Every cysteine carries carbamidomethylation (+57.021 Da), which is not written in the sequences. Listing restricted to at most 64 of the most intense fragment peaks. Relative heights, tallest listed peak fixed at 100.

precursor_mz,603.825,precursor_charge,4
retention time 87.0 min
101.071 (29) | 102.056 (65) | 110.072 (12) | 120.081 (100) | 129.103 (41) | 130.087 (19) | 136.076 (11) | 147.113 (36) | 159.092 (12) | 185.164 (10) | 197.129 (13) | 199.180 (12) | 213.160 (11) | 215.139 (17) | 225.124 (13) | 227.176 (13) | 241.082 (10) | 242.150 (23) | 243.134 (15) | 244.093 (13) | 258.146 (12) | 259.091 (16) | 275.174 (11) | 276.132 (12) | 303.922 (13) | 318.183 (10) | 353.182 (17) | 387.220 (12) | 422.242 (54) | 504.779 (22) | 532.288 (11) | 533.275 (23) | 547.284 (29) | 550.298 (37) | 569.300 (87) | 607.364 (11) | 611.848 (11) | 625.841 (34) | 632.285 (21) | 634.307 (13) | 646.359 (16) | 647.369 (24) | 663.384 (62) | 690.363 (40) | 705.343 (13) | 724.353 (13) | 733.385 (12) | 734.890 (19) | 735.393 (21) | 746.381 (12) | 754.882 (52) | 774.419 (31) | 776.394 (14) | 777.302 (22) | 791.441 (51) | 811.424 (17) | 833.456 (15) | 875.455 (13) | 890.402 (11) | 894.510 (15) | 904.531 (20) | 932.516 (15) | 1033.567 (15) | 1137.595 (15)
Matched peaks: imm(Q) = 101.071; imm(E) = 102.056; imm(H) = 110.072; imm(F) = 120.081; y1-H2O = 129.103; y1-NH3 = 130.087; y1 = 147.113; internal EL-CO = 215.139; internal EL-H2O = 225.124; internal EE-H2O = 241.082; internal LQ = 242.150; internal EL = 243.134; internal NE = 244.093; y2-NH3 = 258.146; internal EE = 259.091; y2 = 275.174; internal QF = 276.132; y3 = 422.242; b9^2+ = 504.779; y4-H2O = 532.288; y4-NH3 = 533.275; y4 = 550.298; b10^2+ = 569.300; b5 = 607.364; b11^2+ = 625.841; y5-NH3 = 646.359; y5 = 663.384; b12^2+ = 690.363; b13-NH3^2+ = 746.381; b13^2+ = 754.882; y6-NH3 = 774.419; y6 = 791.441; b14^2+ = 811.424; b15^2+ = 875.455; b8 = 894.510; y7 = 904.531; y8 = 1033.567; b10 = 1137.595
Match: IKEHVSTVNELEELQLQFQK - 0.99
Mods: none
Elemental formula: C107H174N28O35
Explained intensity: 74%
Bonds covered: 13 of 19
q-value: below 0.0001
Species: Mus musculus
Neutral mass: 2411.271 Da
Residues whose order the peaks leave open: I1-V5, S6-V8

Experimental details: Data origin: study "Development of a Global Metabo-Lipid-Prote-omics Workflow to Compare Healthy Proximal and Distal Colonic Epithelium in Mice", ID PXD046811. Taxon: Mus musculus. Sample details: genotype: wild type; health: healthy. Proteins were cut into peptides with trypsin. Acquired on Q Exactive HF-X with HCD.